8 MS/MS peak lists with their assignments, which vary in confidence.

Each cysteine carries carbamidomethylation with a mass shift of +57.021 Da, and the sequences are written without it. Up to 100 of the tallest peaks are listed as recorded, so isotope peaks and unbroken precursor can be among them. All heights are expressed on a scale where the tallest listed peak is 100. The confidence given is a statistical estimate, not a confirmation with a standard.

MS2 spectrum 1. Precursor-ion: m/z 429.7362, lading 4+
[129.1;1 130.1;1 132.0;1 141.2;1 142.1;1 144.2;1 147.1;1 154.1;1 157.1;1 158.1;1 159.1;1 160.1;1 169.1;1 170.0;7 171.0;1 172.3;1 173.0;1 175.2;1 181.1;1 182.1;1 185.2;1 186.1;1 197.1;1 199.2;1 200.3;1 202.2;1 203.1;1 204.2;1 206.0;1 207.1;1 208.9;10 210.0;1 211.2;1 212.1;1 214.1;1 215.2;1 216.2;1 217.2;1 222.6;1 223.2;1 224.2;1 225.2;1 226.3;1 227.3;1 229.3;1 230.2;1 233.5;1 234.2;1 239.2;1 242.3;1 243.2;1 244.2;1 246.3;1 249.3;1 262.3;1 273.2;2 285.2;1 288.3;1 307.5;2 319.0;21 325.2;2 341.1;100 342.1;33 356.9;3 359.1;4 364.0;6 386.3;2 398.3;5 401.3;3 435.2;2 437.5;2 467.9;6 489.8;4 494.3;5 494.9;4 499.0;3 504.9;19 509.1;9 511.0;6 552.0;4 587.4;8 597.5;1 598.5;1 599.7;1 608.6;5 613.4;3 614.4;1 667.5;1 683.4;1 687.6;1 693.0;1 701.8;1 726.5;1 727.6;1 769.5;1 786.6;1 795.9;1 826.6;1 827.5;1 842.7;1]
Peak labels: none made
Candidate peptides: unassigned

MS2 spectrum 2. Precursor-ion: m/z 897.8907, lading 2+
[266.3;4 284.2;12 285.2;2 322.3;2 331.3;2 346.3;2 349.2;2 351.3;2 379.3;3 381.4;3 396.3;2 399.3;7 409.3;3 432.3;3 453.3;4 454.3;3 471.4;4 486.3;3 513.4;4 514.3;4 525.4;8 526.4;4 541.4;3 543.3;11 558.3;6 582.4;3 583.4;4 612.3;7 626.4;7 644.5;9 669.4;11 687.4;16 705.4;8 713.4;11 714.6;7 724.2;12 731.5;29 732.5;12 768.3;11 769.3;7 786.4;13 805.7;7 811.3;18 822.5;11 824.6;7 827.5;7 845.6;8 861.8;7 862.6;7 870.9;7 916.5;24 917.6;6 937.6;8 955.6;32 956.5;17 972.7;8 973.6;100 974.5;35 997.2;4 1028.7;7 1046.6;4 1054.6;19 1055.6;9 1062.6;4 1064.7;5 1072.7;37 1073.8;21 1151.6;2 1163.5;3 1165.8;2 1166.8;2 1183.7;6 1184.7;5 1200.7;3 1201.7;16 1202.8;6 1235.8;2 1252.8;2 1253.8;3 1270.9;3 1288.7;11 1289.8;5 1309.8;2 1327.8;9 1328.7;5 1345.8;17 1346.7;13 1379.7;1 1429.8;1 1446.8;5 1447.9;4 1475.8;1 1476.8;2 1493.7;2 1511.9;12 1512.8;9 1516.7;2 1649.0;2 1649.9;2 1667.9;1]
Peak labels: 266.3 y2-H2O, 284.2 y2, 331.3 b4-H2O, 349.2 b4, 381.4 y3-H2O, 399.3 y3, 432.3 b5-H2O, 486.3 y4, 525.4 y5-H2O, 543.3 y5, 626.4 y6-H2O, 644.5 y6, 705.4 b8-H2O, 713.4 y7-H2O, 714.6 y7-H2O+i, 724.2 y15(2+), 731.5 y7, 732.5 y7+i, 811.3 y17(2+), 822.5 b9, 916.5 y9, 917.6 y9+i, 955.6 y10-H2O, 973.6 y10, 974.5 y10+i, 1046.6 b12-H2O, 1054.6 y11-H2O, 1064.7 b12, 1072.7 y11, 1073.8 y11+i, 1151.6 b13, 1183.7 y12-H2O, 1201.7 y12, 1202.8 y12+i, 1252.8 b14, 1288.7 y13, 1289.8 y13+i, 1309.8 b15, 1327.8 y14-H2O, 1345.8 y14, 1346.7 y14+i, 1379.7 b16-NH3, 1446.8 y15, 1447.9 y15+i, 1493.7 b17-H2O, 1511.9 b17, 1512.8 b17+i
Candidate peptides:
* SSSSTGSEVGGQSTGSN(+0.98)HK (confidence 98%)
Formula: C68H111N23O34; Protein: Trinucleotide repeat-containing gene 6B protein (TNRC6B, Q9UPQ9)

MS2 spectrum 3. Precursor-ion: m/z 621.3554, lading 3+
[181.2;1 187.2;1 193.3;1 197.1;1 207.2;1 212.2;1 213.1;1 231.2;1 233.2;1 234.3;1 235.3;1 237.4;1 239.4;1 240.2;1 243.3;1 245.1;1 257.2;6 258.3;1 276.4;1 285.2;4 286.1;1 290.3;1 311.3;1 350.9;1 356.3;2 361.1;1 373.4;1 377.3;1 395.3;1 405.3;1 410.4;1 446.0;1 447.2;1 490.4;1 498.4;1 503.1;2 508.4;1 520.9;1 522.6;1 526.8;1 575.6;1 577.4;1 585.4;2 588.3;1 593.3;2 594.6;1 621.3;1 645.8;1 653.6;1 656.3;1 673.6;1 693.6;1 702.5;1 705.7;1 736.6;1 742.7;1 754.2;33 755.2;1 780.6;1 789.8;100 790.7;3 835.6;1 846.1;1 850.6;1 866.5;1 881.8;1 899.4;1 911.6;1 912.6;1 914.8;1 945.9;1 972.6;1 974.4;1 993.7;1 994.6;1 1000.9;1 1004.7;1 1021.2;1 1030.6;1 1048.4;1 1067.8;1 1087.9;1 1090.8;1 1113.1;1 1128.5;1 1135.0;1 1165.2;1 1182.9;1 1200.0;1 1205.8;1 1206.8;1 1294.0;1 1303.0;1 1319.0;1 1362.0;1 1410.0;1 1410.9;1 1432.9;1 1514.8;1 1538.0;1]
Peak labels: none made
Candidate peptides: unassigned

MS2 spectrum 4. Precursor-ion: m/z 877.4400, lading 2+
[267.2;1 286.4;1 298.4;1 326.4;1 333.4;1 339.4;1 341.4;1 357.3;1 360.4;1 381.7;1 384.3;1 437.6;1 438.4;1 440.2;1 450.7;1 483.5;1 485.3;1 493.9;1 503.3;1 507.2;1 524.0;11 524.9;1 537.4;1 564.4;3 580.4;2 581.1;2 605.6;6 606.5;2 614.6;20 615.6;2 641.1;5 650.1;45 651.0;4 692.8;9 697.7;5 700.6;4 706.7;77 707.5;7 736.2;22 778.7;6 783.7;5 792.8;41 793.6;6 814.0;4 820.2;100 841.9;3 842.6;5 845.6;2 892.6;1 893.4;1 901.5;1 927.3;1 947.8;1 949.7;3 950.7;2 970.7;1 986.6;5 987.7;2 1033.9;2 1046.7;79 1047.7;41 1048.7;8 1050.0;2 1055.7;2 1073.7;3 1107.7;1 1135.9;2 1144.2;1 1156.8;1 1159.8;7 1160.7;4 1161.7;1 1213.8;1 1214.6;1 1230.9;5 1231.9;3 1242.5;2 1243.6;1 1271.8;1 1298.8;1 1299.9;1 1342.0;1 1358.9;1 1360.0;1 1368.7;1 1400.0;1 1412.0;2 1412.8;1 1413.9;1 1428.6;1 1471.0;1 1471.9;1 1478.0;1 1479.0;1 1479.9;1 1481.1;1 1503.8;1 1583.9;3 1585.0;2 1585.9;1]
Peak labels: none made
Candidate peptides: no peptide assigned

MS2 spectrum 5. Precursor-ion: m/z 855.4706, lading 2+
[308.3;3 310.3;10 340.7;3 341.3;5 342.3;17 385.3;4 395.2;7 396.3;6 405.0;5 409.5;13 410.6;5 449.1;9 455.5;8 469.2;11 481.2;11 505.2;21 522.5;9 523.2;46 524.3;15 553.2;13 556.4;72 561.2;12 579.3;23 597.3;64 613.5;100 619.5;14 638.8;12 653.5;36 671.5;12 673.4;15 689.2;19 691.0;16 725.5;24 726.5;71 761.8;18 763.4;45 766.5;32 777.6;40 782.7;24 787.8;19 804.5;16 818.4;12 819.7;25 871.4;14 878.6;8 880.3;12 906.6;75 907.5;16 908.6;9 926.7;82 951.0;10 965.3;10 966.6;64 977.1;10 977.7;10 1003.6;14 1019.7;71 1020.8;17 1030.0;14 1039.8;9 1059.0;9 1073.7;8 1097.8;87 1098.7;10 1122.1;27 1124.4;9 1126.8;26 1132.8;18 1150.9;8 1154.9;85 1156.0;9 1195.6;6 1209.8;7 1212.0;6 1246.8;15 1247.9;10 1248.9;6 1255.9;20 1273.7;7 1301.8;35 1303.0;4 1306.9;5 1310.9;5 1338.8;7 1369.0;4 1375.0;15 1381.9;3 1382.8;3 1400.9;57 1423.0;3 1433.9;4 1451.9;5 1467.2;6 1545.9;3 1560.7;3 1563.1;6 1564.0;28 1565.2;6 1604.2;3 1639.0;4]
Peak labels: none made
Candidate peptides: unidentified

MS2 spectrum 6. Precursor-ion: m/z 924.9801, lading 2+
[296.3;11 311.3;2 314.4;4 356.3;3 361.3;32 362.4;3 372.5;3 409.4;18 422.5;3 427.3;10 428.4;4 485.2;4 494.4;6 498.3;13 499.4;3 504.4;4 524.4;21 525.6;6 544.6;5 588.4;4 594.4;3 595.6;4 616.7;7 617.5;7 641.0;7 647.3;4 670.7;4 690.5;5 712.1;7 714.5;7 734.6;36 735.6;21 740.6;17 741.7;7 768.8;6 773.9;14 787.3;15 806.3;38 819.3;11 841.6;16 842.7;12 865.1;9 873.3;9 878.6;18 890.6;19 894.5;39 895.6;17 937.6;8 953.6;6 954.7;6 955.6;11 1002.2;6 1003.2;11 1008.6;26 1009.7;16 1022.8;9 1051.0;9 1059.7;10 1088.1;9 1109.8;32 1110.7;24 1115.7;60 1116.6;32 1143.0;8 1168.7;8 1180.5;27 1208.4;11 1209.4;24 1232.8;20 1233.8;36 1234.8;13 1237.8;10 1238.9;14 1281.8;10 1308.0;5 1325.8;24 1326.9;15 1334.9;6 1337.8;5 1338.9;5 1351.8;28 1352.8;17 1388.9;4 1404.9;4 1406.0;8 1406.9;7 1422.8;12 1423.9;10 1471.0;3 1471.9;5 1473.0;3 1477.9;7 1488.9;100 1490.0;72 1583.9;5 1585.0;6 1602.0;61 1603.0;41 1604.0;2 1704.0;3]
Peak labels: 296.3 b3-H2O, 314.4 b3, 361.3 y3, 362.4 y3+i, 409.4 b4-H2O, 427.3 b4, 428.4 b4+i, 498.3 b5, 499.4 b5+i, 524.4 y4, 525.6 y4+i, 594.4 b6-H2O, 595.6 b6-NH3, 712.1 y12(2+), 734.6 y6, 735.6 y6+i, 740.6 b7, 741.7 b7+i, 768.8 y13(2+), 819.3 y14(2+), 841.6 b8, 894.5 y7, 895.6 y7+i, 937.6 b9-H2O, 955.6 b9, 1008.6 y8, 1009.7 y8+i, 1109.8 y9, 1110.7 y9+i, 1115.7 b10, 1116.6 b10+i, 1237.8 y10, 1325.8 b12, 1326.9 b12+i, 1351.8 y11, 1352.8 y11+i, 1404.9 y12-H2O, 1422.8 y12, 1423.9 y12+i, 1471.0 b13-H2O, 1471.9 b13-NH3, 1473.0 b13-NH3+i, 1488.9 b13, 1490.0 b13+i, 1583.9 b14-H2O, 1585.0 b14-NH3, 1602.0 b14, 1603.0 b14+i
Candidate peptides:
* (+27.99)-AITIANQTNCPLYITK (confidence 90%)
Formula: C81H133N21O26S; Protein: Dihydropyrimidinase-related protein 2 (DPYSL2, Q16555)

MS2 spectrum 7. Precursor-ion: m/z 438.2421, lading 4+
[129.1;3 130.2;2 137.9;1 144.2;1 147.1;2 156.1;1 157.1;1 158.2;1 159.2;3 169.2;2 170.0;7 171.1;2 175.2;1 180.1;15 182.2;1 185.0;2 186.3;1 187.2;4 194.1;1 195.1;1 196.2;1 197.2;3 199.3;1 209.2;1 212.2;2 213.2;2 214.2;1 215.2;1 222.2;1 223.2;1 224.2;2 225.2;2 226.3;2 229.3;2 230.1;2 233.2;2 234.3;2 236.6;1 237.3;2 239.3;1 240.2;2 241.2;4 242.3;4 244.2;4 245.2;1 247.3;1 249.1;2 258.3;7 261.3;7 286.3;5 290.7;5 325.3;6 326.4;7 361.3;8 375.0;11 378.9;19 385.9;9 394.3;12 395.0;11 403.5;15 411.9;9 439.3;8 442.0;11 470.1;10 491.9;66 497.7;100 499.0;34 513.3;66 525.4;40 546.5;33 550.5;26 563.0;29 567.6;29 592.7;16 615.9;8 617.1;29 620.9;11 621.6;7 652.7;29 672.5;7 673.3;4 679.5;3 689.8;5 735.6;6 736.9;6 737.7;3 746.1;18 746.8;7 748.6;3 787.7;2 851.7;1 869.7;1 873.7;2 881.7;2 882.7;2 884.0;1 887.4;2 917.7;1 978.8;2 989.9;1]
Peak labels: 395.0 b10(3+), 470.1 y4, 497.7 b13(3+), 499.0 y9(2+), 546.5 y14(3+), 567.6 y10(2+), 592.7 b10(2+), 617.1 b5 or y11(2+), 652.7 y12(2+), 746.1 b13(2+)
Candidate peptides:
* IM(+15.99)WAVHN(+0.98)GTRPPLIK (confidence 90%)
Formula: C80H128N22O20S; Protein: Mitogen-activated protein kinase kinase kinase 7 (MAP3K7, O43318)

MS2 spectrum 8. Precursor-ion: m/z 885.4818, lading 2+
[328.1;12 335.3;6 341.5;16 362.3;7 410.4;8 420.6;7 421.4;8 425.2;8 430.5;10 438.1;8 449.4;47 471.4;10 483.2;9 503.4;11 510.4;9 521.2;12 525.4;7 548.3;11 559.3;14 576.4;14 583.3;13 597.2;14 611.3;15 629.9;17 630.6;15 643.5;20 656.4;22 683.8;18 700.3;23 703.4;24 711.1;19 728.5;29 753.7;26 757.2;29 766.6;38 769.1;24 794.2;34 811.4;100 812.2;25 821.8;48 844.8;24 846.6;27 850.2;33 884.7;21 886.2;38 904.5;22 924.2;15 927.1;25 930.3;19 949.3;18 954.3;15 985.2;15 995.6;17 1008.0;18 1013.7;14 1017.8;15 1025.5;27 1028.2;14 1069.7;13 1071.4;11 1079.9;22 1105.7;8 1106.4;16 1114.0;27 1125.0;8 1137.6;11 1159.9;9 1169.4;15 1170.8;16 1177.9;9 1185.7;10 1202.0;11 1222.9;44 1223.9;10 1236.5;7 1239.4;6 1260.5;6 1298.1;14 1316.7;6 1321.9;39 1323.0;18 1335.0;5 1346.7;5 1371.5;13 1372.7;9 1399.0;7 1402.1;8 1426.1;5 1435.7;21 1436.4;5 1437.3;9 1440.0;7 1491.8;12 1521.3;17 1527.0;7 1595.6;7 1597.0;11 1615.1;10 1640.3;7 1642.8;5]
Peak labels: 335.3 y2, 341.5 a3, 449.4 y3, 548.3 y4, 583.3 b5, 753.7 b7, 904.5 y7, 995.6 b9, 1017.8 y8, 1105.7 b10-H2O, 1222.9 b11, 1223.9 b11+i, 1321.9 b12, 1323.0 b12+i, 1402.1 y12, 1597.0 y14-NH3
Candidate peptides:
* (+27.99)-QIVLTGILEQVVNCR (confidence 90%)
Formula: C76H132N22O24S; Protein: Vacuolar protein sorting-associated protein 35 (VPS35, Q96QK1)

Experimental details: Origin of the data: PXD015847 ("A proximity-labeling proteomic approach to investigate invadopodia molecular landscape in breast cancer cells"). Sample source (organism): Homo sapiens. Proteins were subjected to digestion with trypsin. Which instrument? LTQ Orbitrap Velos. MS2 resolution: low (0.5 m/z tolerance).